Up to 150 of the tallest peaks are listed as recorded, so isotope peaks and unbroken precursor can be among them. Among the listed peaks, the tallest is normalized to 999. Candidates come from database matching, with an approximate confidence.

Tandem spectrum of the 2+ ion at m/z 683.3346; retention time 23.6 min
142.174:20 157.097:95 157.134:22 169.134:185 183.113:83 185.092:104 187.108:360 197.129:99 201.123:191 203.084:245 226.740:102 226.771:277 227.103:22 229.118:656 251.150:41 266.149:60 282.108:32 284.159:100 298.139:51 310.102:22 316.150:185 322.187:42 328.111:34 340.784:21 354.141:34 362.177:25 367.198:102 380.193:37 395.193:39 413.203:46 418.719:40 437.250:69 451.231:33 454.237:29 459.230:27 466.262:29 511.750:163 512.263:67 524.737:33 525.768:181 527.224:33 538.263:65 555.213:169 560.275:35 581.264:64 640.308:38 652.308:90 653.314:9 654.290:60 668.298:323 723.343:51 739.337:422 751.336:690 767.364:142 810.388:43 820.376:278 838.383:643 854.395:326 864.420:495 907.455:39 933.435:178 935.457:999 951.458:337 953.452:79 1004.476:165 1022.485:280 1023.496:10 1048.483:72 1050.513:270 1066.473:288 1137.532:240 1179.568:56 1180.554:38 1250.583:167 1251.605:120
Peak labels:
- y(9)-18, 935.457
- b(2), 229.118
- y(2), 187.108
- y(8), 854.395
- b(10), 1066.473
- y(10), 1050.513
- y(11), 1137.532
- a(2), 201.123
- int. PV-28, 169.134
- b(3), 316.150
- y(10)^2, 525.768
- b(12), 1250.583
- y(7), 767.364
- int. SP, 185.092
- int. SPV, 284.159
- int. PV, 197.129
- int. SP-28, 157.097
- y(9), 953.452
- b(10)-18, 1048.483
- y(4), 437.250
- b(5), 512.263
- int. SPV-18, 266.149
- b(11), 1179.568
- b(3)-18, 298.139
- b(4), 413.203
- int. HIA, 322.187
- int. HI, 251.150
- b(4)-18, 395.193
- int. EHI, 380.193
- y(11)-18^2, 560.275
- int. SEH, 354.141
- b(10)-18^2, 524.737
- int. EHIA, 451.231
Sequence: LDSPVSNSEHIAP
How sure: very strong, 99%
PTMs: none; Formula: C58H92N16O22; Monoisotopic mass: 1364.6572 Da; Share of listed intensity explained: 48%; Bond coverage: 9 of 12; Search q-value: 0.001; Precursor neutral mass: 1364.655 Da; Order not fixed by the main ion series: L1-D2, N7-E9

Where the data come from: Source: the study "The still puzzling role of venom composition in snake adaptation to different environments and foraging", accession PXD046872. Digest: trypsin. The mass spectrometer was Orbitrap Exploris 480.